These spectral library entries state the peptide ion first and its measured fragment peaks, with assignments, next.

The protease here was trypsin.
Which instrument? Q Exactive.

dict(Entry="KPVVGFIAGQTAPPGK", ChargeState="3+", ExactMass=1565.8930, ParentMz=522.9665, ms2=[(86.094, 20.3, "imm L/I"), (101.071, 6.2, "imm Q"), (120.078, 6.3, "imm F"), (129.101, 10.8, "y1-H2O+"), (169.096, 9.9, "int AP"), (169.130, 14.6, "int PV-CO"), (173.088, 9.7, "int TA"), (175.116, 10.6), (183.108, 6.8), (185.125, 5.9, "int IA"), (185.162, 8.0), (186.086, 7.8, "int GQ"), (197.126, 21.5, "int PV"), (201.096, 7.2), (201.119, 8.8), (204.131, 14.6, "y2+"), (205.091, 11.9), (212.086, 7.4), (213.121, 6.1), (215.137, 6.7), (219.152, 7.2), (221.636, 6.0), (225.096, 8.1), (229.121, 6.9), (244.164, 10.4), (247.140, 7.0), (262.147, 8.5), (270.142, 10.7, "int TAP"), (285.187, 6.6), (301.184, 24.2, "y3+"), (302.200, 6.8), (311.170, 6.6), (325.218, 8.9, "b3+"), (327.191, 6.3), (342.637, 5.9), (360.222, 6.9), (365.142, 6.0), (380.231, 8.1), (382.244, 6.0), (398.235, 100.0, "y4+"), (401.218, 5.8), (426.192, 8.0), (469.276, 13.8, "y5+"), (481.308, 7.0, "b5+"), (500.284, 5.9, "int PVVGF"), (501.250, 7.2), (517.230, 6.2), (565.250, 5.9), (570.321, 7.1, "y6+"), (617.273, 11.3), (618.336, 6.4), (628.377, 53.8, "b6+"), (646.354, 11.5), (673.269, 6.8), (681.350, 7.8, "y7-NH3+"), (713.464, 6.4, "a7+"), (718.361, 5.8), (741.457, 23.4, "b7+"), (755.390, 10.3, "y8+"), (758.433, 8.0), (812.505, 8.7, "b8+"), (825.434, 9.2), (844.439, 6.1), (944.500, 5.9)])
Estimated probability: 99%

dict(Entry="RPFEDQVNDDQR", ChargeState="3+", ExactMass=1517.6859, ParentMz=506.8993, ms2=[(86.095, 17.3), (129.101, 31.2), (130.080, 39.8), (136.075, 45.8), (147.111, 19.7), (159.072, 17.0), (171.072, 15.3), (173.127, 29.3), (175.117, 15.6, "y1+"), (176.101, 17.1), (185.121, 15.8), (186.084, 30.4), (187.142, 100.0), (189.085, 15.5), (191.080, 37.6), (194.072, 20.8), (197.126, 15.4), (201.122, 28.0, "b3++"), (213.151, 15.7), (215.095, 22.0), (215.137, 45.8), (228.131, 19.4), (238.141, 18.8), (241.094, 27.9), (257.121, 19.2, "b4-NH3++"), (257.161, 23.9), (258.143, 37.6), (275.171, 23.5), (287.131, 24.3), (303.173, 57.5, "y2+"), (304.155, 14.7), (322.155, 16.9), (333.124, 17.8), (352.153, 22.0), (369.185, 26.9), (374.235, 36.9), (380.152, 16.5), (382.204, 16.7), (386.209, 93.5), (401.222, 19.2, "b3+"), (415.196, 41.9), (420.255, 14.8), (487.317, 42.2), (529.267, 21.1), (533.229, 23.6, "y4+"), (538.258, 22.1), (547.282, 14.4), (551.277, 22.1), (559.289, 15.6), (600.408, 20.6), (645.295, 49.0, "b5+"), (647.269, 68.9, "y5+"), (658.288, 23.0), (661.318, 31.5), (662.313, 38.5), (728.459, 39.6), (731.385, 25.0), (745.344, 25.9), (772.424, 16.0), (773.354, 29.4, "b6+"), (793.341, 14.0), (794.346, 45.0), (1061.505, 15.1), (1523.657, 14.5)])
Estimated probability: 99%